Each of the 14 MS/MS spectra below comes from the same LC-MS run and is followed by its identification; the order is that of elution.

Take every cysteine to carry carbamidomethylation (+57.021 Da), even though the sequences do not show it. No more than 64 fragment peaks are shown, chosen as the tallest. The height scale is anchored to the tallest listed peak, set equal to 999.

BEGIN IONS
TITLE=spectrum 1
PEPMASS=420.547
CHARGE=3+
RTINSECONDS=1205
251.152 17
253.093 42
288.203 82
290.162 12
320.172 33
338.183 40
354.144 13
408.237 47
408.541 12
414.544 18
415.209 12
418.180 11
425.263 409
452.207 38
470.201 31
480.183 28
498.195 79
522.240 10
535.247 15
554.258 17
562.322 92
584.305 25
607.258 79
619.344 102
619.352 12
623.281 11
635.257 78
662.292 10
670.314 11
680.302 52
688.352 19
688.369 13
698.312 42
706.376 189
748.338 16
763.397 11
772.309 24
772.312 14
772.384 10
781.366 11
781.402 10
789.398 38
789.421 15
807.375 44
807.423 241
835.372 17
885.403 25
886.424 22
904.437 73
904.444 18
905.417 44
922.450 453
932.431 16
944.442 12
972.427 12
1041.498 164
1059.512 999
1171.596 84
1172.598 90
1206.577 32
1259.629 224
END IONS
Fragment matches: 251.152 [internal LH]; 253.093 [internal HD]; 288.203 [y2]; 320.172 [b3-H2O]; 338.183 [b3]; 354.144 [internal HDT]; 408.237 [y3-NH3]; 414.544 [parent-H2O+++]; 425.263 [y3]; 554.258 [b5]; 562.322 [y4]; 619.344 [y5]; 623.281 [b6-H2O]; 670.314 [a7]; 680.302 [b7-H2O]; 688.369 [y6-H2O]; 698.312 [b7]; 706.376 [y6]; 807.375 [a8]; 807.423 [y7]; 835.372 [b8]; 904.437 [y8-H2O]; 905.417 [y8-NH3]; 922.450 [y8]; 972.427 [b9]; 1041.498 [y9-H2O]; 1059.512 [y9]; 1172.598 [y10]; 1259.629 [parent]
Proposed sequence: SLHDTSGHHLR
Conf.: near certain
Modified residues: none
Molecular formula: C52H82N20O17
Measured neutral mass: 1258.619 Da

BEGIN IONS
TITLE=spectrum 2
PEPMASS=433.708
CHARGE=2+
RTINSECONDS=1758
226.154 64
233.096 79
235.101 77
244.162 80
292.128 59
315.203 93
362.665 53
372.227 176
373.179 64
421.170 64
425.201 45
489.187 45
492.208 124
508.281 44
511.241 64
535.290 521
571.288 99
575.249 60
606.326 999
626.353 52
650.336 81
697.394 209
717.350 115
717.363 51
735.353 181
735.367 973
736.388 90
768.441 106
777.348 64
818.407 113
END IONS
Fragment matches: 226.154 [y2-H2O]; 233.096 [a2]; 244.162 [y2]; 292.128 [internal AYG]; 315.203 [y3]; 372.227 [y4]; 421.170 [internal EAYG]; 425.201 [parent-NH3++]; 535.290 [y5]; 606.326 [y6]; 717.350 [y7-H2O]; 735.367 [y7]
Proposed sequence: MEAYGAPK
Conf.: near certain
Modified residues: none
Molecular formula: C38H59N9O12S
Measured neutral mass: 865.401 Da

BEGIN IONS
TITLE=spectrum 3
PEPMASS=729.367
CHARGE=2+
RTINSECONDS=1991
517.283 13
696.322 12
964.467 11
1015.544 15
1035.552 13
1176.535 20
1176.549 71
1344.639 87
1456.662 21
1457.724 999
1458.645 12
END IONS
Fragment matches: 696.322 [b7]; 964.467 [y9]; 1176.549 [y11]; 1344.639 [y13]; 1457.724 [parent]
Proposed sequence: IPAPDSDTVDSGKR
Conf.: very likely
Modified residues: none
Molecular formula: C60H100N18O24
Measured neutral mass: 1456.719 Da

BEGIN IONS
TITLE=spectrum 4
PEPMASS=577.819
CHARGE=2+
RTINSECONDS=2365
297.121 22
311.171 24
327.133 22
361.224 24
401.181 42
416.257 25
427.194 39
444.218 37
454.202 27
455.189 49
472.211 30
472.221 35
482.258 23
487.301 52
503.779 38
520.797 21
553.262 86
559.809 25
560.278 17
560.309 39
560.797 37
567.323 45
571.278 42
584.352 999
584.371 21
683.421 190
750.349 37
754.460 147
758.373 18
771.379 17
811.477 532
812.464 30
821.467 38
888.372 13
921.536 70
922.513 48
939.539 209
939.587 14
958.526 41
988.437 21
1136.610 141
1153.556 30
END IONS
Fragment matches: 327.133 [b3-NH3]; 401.181 [b4]; 416.257 [y4]; 444.218 [a5]; 454.202 [b5-H2O]; 455.189 [b5-NH3]; 472.211 [b5]; 487.301 [y5]; 520.797 [y11++]; 553.262 [b6-H2O]; 567.323 [y6-NH3]; 571.278 [b6]; 584.352 [y6]; 683.421 [y7]; 754.460 [y8]; 811.477 [y9]; 922.513 [y10-NH3]; 939.539 [y10]
Proposed sequence: NTQGAVPAGALR
Conf.: near certain
Modified residues: none
Molecular formula: C48H83N17O16
Measured neutral mass: 1153.623 Da

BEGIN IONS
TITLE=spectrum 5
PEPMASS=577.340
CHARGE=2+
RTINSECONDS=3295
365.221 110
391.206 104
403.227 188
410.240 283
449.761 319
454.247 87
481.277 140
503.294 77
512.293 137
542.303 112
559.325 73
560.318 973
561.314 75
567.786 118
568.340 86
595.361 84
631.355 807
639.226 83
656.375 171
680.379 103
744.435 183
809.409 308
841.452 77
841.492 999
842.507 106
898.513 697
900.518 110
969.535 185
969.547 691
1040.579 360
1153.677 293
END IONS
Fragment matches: 410.240 [b5]; 449.761 [y9++]; 503.294 [y4]; 542.303 [y5-H2O]; 560.318 [y5]; 568.340 [parent-H2O++]; 631.355 [y6]; 744.435 [y7]; 841.492 [y8]; 898.513 [y9]; 969.547 [y10]; 1040.579 [y11]; 1153.677 [parent]
Proposed sequence: IAAGPLAGTLNR
Conf.: near certain
Modified residues: none
Molecular formula: C50H88N16O15
Measured neutral mass: 1152.665 Da

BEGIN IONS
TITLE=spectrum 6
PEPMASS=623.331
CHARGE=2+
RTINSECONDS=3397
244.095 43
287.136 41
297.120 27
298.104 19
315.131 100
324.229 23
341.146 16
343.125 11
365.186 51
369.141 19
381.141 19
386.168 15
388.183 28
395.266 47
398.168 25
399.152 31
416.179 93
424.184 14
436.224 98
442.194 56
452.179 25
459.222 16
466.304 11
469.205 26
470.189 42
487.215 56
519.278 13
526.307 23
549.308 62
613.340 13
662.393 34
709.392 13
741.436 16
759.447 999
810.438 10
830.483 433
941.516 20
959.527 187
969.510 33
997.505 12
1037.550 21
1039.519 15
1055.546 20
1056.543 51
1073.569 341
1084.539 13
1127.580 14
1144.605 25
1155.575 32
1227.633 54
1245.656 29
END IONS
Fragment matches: 244.095 [internal NE]; 287.136 [b3]; 297.120 [internal ANE-H2O]; 315.131 [internal ANE]; 324.229 [internal PLL]; 365.186 [y3]; 386.168 [internal ANEA]; 388.183 [a4]; 395.266 [internal APLL]; 398.168 [b4-H2O]; 399.152 [b4-NH3]; 416.179 [b4]; 436.224 [y4]; 459.222 [a5]; 469.205 [b5-H2O]; 470.189 [b5-NH3]; 487.215 [b5]; 526.307 [internal PLLAM]; 549.308 [y5]; 613.340 [internal PLLAMS]; 662.393 [y6]; 741.436 [y7-H2O]; 759.447 [y7]; 810.438 [b8]; 830.483 [y8]; 941.516 [y9-H2O]; 959.527 [y9]; 1056.543 [y10-NH3]; 1073.569 [y10]; 1127.580 [y11-NH3]; 1144.605 [y11]; 1245.656 [parent]
Proposed sequence: TANEAPLLAMSK
Conf.: near certain
Modified residues: none
Molecular formula: C53H92N14O18S
Measured neutral mass: 1244.647 Da

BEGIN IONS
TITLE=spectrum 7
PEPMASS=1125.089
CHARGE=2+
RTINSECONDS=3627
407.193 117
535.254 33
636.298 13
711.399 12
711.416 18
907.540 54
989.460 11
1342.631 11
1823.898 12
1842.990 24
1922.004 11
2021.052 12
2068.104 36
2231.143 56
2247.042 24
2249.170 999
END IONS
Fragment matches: 407.193 [y3]; 535.254 [y4]; 636.298 [y5]; 711.416 [b6]; 907.540 [b8]; 989.460 [y9]; 1342.631 [y13]; 1842.990 [b18]; 1922.004 [y18]; 2021.052 [y19]; 2068.104 [b20]; 2249.170 [parent]
Proposed sequence: VEVNLRPVPGAQGPAQTQPQY
Conf.: very likely
Modified residues: none
Molecular formula: C99H157N29O31
Measured neutral mass: 2248.163 Da

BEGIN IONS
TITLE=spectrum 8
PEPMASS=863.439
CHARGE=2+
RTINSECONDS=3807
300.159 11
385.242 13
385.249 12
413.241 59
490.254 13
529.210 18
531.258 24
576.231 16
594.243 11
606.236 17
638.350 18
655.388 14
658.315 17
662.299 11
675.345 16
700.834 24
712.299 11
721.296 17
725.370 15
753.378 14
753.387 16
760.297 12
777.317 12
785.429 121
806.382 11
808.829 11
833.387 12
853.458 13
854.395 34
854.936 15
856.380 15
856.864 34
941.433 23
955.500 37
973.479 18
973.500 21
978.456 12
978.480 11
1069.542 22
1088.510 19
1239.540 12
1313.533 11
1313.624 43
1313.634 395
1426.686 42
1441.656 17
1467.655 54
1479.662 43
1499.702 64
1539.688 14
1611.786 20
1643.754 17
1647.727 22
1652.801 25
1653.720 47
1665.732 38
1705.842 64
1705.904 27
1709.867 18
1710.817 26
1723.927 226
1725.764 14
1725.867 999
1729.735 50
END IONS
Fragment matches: 385.242 [a4]; 413.241 [b4]; 638.350 [b7]; 753.378 [b8]; 785.429 [y7]; 854.936 [parent-NH3++]; 941.433 [b10]; 973.479 [y9]; 1088.510 [y10]; 1313.624 [y13]; 1499.702 [y15]
Proposed sequence: LLGEPGADGMPQLNASR
Conf.: very likely
Modified residues: none
Molecular formula: C72H120N22O25S
Measured neutral mass: 1724.863 Da

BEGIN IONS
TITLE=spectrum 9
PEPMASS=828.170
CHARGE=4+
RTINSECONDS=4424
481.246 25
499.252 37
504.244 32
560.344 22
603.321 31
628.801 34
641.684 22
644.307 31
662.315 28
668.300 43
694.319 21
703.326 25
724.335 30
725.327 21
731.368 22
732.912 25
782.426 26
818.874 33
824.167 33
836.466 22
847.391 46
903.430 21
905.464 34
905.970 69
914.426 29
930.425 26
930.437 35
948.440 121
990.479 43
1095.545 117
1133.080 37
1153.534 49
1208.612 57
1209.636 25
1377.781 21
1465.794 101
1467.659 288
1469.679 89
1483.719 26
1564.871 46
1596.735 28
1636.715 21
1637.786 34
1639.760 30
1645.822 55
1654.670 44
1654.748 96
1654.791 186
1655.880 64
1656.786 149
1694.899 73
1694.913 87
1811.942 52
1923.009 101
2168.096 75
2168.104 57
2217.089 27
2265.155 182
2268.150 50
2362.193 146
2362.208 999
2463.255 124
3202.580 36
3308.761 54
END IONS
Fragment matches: 481.246 [b6-H2O]; 499.252 [b6]; 641.684 [y17+++]; 644.307 [b7-H2O]; 662.315 [b7]; 732.912 [y13++]; 782.426 [y14++]; 847.391 [b9]; 905.464 [y16++]; 905.970 [y16++ M+1]; 930.437 [b10-H2O]; 948.440 [b10]; 1133.080 [y21++]; 1377.781 [y12]; 1694.899 [y15]; 1923.009 [y17]; 2168.096 [y20]; 2265.155 [y21]; 2362.193 [y22]; 2463.255 [y23]
Proposed sequence: GPASSVYGQTPPGGMLDMVSLRPQNVASHEVK
Conf.: very likely
Modified residues: none
Molecular formula: C142H229N41O46S2
Measured neutral mass: 3308.651 Da

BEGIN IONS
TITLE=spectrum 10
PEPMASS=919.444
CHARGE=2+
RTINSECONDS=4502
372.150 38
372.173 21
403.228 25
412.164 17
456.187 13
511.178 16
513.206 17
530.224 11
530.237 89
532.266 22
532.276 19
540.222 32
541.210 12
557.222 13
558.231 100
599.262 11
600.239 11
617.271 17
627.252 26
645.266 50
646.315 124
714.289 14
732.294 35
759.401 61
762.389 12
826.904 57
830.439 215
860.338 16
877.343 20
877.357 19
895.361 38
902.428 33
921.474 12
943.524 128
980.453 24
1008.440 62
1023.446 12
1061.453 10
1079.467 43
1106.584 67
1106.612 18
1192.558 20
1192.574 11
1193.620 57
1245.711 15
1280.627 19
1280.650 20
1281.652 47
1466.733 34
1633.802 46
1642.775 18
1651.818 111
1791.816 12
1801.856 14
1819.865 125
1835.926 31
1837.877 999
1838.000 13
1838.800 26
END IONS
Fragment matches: 372.150 [b4]; 403.228 [y3]; 530.237 [a5]; 532.276 [y4]; 540.222 [b5-H2O]; 541.210 [b5-NH3]; 558.231 [b5]; 617.271 [a6]; 627.252 [b6-H2O]; 645.266 [b6]; 646.315 [y5]; 714.289 [b7-H2O]; 732.294 [b7]; 759.401 [y6]; 762.389 [y13++]; 830.439 [y7]; 877.343 [b8-H2O]; 895.361 [b8]; 943.524 [y8]; 980.453 [a9]; 1008.440 [b9]; 1061.453 [b10-H2O]; 1079.467 [b10]; 1106.584 [y9]; 1192.558 [b11]; 1193.620 [y10]; 1280.650 [y11]; 1466.733 [y12]; 1633.802 [y14-H2O]; 1651.818 [y14]; 1837.877 [parent]
Proposed sequence: GEQGWSSYLALNEVER
Conf.: near certain
Modified residues: none
Molecular formula: C80H120N22O28
Measured neutral mass: 1836.873 Da

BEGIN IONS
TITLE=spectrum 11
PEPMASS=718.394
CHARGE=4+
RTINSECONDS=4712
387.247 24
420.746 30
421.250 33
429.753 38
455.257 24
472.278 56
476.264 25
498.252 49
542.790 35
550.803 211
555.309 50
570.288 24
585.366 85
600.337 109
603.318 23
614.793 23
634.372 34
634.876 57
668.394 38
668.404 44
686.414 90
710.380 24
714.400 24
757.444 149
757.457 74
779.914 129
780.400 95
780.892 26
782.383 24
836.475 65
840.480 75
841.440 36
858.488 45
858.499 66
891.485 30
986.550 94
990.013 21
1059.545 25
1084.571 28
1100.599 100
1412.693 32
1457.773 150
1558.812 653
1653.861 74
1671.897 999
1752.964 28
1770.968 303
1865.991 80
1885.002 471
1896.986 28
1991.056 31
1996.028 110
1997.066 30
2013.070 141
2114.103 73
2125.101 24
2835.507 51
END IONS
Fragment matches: 420.746 [b8-H2O++]; 429.753 [b8++]; 455.257 [b4-NH3]; 472.278 [b4]; 542.790 [y9-NH3++]; 550.803 [b10++]; 585.366 [b5]; 600.337 [b11++]; 668.394 [b6-H2O]; 686.414 [b6]; 757.444 [b7]; 779.914 [y13++]; 840.480 [b8-H2O]; 858.488 [b8]; 986.550 [b9]; 1084.571 [y9-NH3]; 1100.599 [b10]; 1457.773 [y12]; 1558.812 [y13]; 1653.861 [y14-H2O]; 1671.897 [y14]; 1752.964 [b16-NH3]; 1770.968 [y15]; 1885.002 [y16]; 1996.028 [y17-NH3]; 2013.070 [y17]; 2114.103 [y18]
Proposed sequence: KITELTATQNVITNELERNEELAIK
Conf.: very likely
Modified residues: none
Molecular formula: C123H212N34O44
Measured neutral mass: 2869.547 Da

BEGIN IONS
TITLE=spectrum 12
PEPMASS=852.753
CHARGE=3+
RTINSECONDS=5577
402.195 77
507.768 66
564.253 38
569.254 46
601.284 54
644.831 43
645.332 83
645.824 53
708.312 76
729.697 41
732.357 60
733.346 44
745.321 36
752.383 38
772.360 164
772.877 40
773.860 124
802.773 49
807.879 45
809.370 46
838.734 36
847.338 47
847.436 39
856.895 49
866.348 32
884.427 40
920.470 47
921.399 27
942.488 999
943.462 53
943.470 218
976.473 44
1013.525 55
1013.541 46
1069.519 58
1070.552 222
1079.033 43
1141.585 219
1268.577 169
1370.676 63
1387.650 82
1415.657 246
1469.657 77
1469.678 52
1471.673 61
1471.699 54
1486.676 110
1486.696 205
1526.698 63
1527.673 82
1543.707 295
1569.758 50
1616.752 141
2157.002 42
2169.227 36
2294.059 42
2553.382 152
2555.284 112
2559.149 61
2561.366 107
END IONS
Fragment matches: 402.195 [b4]; 644.831 [y12++]; 732.357 [y6]; 920.470 [y17++]; 921.399 [b9]; 942.488 [y8]; 1013.525 [y9]; 1069.519 [y20-NH3++]; 1070.552 [y10]; 1141.585 [y11]; 1268.577 [b12]; 1415.657 [b13]; 1469.678 [b14-NH3]; 1486.696 [b14]; 1526.698 [b15-NH3]; 1543.707 [b15]
Proposed sequence: STNVSNNFGSFLFAGAPLDNDQIK
Conf.: very likely
Modified residues: none
Molecular formula: C113H170N30O38
Measured neutral mass: 2555.237 Da

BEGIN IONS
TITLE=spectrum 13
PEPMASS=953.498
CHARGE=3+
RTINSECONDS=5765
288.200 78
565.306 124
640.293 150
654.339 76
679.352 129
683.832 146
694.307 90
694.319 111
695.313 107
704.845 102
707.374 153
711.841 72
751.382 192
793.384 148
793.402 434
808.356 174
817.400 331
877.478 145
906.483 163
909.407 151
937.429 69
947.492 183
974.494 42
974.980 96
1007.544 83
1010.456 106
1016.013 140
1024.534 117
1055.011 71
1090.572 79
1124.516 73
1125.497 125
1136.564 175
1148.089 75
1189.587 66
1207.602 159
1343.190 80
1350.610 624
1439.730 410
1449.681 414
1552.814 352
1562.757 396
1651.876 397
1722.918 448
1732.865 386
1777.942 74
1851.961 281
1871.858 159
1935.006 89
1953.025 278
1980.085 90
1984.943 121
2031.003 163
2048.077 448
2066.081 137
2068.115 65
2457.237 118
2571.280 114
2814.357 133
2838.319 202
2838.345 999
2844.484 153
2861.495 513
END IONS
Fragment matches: 288.200 [y2]; 565.306 [y4]; 679.352 [y5]; 793.402 [y6]; 906.483 [y7]; 947.492 [parent-H2O+++]; 1007.544 [y8]; 1024.534 [b20-H2O++]; 1090.572 [b21++]; 1136.564 [y9]; 1189.587 [y10-H2O]; 1207.602 [y10]; 1439.730 [b14]; 1552.814 [b15]; 1651.876 [b16]; 1722.918 [b17]; 1851.961 [b18]; 1935.006 [b19-H2O]; 1953.025 [b19]; 2048.077 [b20-H2O]; 2066.081 [b20]; 2457.237 [b23]; 2571.280 [b24]
Proposed sequence: QREEAAGNLIQSAALVAETINNYNIR
Conf.: very likely
Modified residues: none
Molecular formula: C121H200N38O42
Measured neutral mass: 2857.472 Da
Likely co-fragmented peptide: FTFAQGVDANNNAVIAVNTTNPDGSYR, 3+, precursor 952.80. Ions: 694.319 [y6]; 751.382 [b7]; 808.356 [y7]; 909.407 [y8]; 1010.456 [y9]; 1350.610 [b13]; 1449.681 [b14]; 1562.757 [b15]; 1732.865 [b17]

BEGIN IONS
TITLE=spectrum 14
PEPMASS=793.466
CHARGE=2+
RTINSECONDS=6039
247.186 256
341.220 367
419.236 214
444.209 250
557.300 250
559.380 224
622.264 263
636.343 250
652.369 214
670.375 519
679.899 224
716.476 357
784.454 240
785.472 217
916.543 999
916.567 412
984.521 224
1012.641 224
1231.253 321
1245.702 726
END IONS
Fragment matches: 341.220 [b3]; 444.209 [internal ELSN]; 559.380 [y5]; 652.369 [b6-H2O]; 670.375 [b6]; 679.899 [y13++]; 784.454 [parent-H2O++]; 916.543 [y9]; 1245.702 [y12]
Proposed sequence: NLLSELSNGVSLIVK
Conf.: very likely
Modified residues: none
Molecular formula: C70H124N18O23
Measured neutral mass: 1584.917 Da

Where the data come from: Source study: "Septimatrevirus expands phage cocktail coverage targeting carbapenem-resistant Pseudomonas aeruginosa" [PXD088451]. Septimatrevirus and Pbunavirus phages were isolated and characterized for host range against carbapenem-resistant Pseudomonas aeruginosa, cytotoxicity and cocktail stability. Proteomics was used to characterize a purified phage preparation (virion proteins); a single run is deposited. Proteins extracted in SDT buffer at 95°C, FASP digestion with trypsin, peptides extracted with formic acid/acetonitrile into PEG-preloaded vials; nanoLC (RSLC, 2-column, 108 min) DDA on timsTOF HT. The digesting enzyme was trypsin. Instrument of acquisition: timsTOF HT.